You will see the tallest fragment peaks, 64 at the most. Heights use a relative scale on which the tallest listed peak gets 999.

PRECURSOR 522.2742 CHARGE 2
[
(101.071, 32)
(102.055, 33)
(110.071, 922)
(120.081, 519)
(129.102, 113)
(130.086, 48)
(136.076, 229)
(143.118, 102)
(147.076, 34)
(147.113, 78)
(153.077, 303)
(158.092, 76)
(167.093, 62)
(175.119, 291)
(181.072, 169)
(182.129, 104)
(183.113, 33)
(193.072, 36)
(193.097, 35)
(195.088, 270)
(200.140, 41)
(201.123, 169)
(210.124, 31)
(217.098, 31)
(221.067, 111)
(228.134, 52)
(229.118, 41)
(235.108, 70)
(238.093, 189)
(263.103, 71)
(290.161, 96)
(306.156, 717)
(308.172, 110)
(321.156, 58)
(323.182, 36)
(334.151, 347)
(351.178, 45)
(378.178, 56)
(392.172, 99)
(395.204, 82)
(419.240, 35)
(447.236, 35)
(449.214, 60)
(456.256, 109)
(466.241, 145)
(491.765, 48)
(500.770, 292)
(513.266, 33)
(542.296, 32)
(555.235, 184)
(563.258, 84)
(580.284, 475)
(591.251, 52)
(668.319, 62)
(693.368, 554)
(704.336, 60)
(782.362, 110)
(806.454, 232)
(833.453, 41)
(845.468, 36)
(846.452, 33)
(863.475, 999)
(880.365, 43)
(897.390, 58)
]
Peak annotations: 863.475 y(8); 110.071 H immonium; 693.368 y(6); 580.284 y(5); 153.077 a(1); 175.119 y(1); 806.454 y(7); 136.076 Y immonium; 238.093 b(2); 181.072 b(1); 466.241 y(4); 563.258 y(5)-NH3; 395.204 y(3); 158.092 y(1)-NH3; 449.214 y(4)-NH3; 321.156 y(2)-NH3; 378.178 y(3)-NH3; 228.134 internal IN; 351.178 b(3); 200.140 internal IN-CO; 323.182 a(3); 846.452 y(8)-NH3; 513.266 p-H2O++
Top candidate: [+43.0058]-HGLINAGYR [99%]
Mods: carbamylation on the N-terminus
Calculated monoisotopic mass: 1042.5308 Da
Error: +2.9 ppm
Matched intensity: 53%
From protein: Sarcosine dehydrogenase, mitochondrial (SARDH, Q9UL12)
Species: Homo sapiens
Stretches of unproven order: G7-Y8

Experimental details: Taxonomy: Homo sapiens. Experimental condition: clinical group: histologically normal; time: adult; material: kidney; extract: basic reversed-phase peptide fractionation; method: basic reversed-phase fractionation, LTQ Orbitrap Velos; fraction: 06. The sample was digested using trypsin. Fragmentation method: HCD.